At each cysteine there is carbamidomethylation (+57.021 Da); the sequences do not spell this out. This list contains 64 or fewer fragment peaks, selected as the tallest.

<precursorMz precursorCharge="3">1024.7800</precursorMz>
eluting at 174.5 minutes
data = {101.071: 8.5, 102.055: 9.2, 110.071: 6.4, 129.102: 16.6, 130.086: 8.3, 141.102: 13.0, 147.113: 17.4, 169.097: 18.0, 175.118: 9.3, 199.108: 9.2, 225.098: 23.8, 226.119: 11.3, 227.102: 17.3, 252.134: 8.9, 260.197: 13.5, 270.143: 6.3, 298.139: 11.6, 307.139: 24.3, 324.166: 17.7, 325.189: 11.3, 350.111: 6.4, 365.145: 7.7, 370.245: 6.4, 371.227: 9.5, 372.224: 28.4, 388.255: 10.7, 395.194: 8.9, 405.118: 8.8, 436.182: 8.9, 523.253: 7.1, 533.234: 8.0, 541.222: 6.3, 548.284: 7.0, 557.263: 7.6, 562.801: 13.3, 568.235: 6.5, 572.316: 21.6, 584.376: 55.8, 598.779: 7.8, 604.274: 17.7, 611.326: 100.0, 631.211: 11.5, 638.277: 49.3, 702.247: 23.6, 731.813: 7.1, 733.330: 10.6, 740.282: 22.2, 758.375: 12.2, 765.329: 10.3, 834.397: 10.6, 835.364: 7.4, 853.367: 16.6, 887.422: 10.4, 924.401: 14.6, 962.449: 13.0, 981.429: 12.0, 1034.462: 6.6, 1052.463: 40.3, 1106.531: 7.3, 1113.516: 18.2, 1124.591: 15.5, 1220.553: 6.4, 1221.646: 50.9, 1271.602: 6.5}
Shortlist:
1) SHVEDGDIAGAPAS(+79.97)S(+79.97)PEAPPAEQDPVQLK | 99%
Modifications: phosphorylation on S14 and phosphorylation on S15
Calculated mass: 3071.3162 Da
Precursor error: +0.6 ppm
Explained intensity: 68%
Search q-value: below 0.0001
Protein's organism: Homo sapiens
Measured neutral mass: 3071.318 Da
Residues the ladder does not order: S1-H2, E4-D5, G6-D7, P12-A13, S14-A18, P20-D24, P25-V26
Identified fragments: y1 +K = 147.11, y2 +L = 260.20, y3 +Q = 388.26, y5 +PV = 584.38, y10 = 1124.59, y10(2+) = 562.80, y11 +P = 1221.65, y11(2+) = 611.33, b2 +SH = 225.10, b3 +V = 324.17, b5 +ED = 568.24, b7 +GD = 740.28, b8 +I = 853.37, b9 +A = 924.40, b10 +G = 981.43, b11 +A = 1052.46, b13 +PA = 1220.55, y1-18 = 129.10, y1-17 = 130.09, y3-18 = 370.25, y3-17 = 371.23, b8-18 = 835.36, b11-18 = 1034.46, internal AP-28 = 141.10, internal AP = 169.10, internal PE-28 = 199.11, internal GAP = 226.12, internal PE = 227.10, internal PEA = 298.14, internal PVQ = 325.19, internal PEAP = 395.19, internal PPAEQ = 523.25, internal PAEQD = 541.22, internal PPAEQD = 638.28, imm(Q) = 101.07, imm(E) = 102.06, imm(H) = 110.07

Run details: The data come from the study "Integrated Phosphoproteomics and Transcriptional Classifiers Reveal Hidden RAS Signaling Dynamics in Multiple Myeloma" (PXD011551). Organism: Homo sapiens. Sample conditions: health: multiple myeloma; strain: AMO-1; extract: phosphopeptide enrichment (Fe3+-IMAC). The sample was digested using trypsin. Spectra were acquired by HCD fragmentation; the instrument was Q Exactive Plus.